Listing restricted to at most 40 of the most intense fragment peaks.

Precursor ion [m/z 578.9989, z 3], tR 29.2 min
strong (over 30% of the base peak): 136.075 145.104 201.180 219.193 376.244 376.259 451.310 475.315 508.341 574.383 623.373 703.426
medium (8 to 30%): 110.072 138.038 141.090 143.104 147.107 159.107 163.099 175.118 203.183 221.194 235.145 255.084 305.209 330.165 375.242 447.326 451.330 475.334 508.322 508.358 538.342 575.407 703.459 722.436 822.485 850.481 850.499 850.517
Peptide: [iTRAQ8plex]-AVVEFYVN[Deamidated]GK[iTRAQ8plex]
Assignment confidence: 99%
Calculated monoisotopic mass: 1733.9813 Da
Mass error: -3.7 ppm
Explained intensity: 53%
Bond coverage: 9 of 9
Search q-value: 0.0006
Source protein: Glycosyltransferase (Ahy_A03g016568, A0A445E3P5)
Residues: 415-424
Order not fixed by the main ion series: none
Peak labels: 451.310 = y1, 508.341 = y2, 623.373 = y3, 722.436 = y4, 376.244 = b1, 475.315 = b2, 574.383 = b3, 703.426 = b4, 850.499 = b5, 447.326 = a2, 136.075 = Y immonium, 305.209 = whole tag

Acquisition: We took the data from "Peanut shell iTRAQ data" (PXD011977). Species of origin: Arachis hypogaea. Conditions of this sample: run type: fraction series; material: shell; extract: high-pH reversed-phase peptide fraction; itraq channels: mixed treatment conditions. Proteins were subjected to digestion with trypsin. Spectra from TripleTOF 5600.